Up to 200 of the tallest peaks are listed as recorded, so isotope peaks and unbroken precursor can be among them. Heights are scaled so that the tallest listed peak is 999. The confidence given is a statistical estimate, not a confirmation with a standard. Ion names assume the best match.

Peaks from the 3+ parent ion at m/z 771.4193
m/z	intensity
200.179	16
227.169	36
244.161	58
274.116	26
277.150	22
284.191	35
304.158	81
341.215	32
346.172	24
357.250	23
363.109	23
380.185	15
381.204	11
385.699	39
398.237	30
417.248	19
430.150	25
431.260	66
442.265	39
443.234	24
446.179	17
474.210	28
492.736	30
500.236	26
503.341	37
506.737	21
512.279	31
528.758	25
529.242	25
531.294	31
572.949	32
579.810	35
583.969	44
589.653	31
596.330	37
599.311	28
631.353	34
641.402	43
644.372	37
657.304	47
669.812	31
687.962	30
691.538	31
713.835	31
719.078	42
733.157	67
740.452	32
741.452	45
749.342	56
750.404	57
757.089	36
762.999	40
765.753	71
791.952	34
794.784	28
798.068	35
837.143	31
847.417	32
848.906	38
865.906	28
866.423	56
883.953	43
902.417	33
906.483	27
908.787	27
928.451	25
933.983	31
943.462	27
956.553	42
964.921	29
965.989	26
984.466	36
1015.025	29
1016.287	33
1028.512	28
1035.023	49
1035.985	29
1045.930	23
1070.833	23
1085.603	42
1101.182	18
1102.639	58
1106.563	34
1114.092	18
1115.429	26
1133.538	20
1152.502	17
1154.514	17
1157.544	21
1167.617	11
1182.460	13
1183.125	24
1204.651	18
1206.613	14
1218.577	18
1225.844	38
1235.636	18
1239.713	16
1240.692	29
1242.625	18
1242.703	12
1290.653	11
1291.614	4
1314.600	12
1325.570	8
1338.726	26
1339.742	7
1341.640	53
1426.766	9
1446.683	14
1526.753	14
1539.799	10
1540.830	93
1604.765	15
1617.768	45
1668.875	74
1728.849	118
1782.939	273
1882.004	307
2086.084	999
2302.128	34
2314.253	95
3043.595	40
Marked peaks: [(244.161, "y2"), (284.191, "b3"), (341.215, "internal-NLI"), (357.250, "y3"), (398.237, "internal-GNLI"), (417.248, "internal-IGFV"), (431.260, "b4"), (641.402, "y6"), (644.372, "b6"), (740.452, "y7"), (765.753, "precursor-NH3+++"), (1015.025, "y18++"), (1035.023, "y19-NH3++"), (1085.603, "y10-NH3"), (1102.639, "y10"), (1338.726, "y12"), (1540.830, "y14"), (1668.875, "y15"), (1728.849, "b16"), (1782.939, "y16"), (1882.004, "y17"), (2086.084, "y19")]
Ranked matches:
  LIGFVNQMAVHFSQVGNLIPK (confident, 99%)
Monoisotopic mass: 2311.2511 Da; Intensity explained: 46%; Backbone bonds with an ion: 13 of 20; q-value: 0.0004; Protein: Dynein axonemal intermediate chain 1 (Dnai1, Q8C0M8); Protein positions: 86-106; Species: Mus musculus; Neutral mass: 2311.236 Da; Order not shown by the fragments: M8-A9, V10-H11, F12-Q14, N17-L18, P20-K21

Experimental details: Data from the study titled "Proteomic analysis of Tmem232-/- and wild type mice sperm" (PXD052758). This sample is of Mus musculus origin. Proteins were cut into peptides with trypsin. What were the spectra measured on? timsTOF Pro. Fragments with a clear isotope pattern were recalculated as singly charged ions.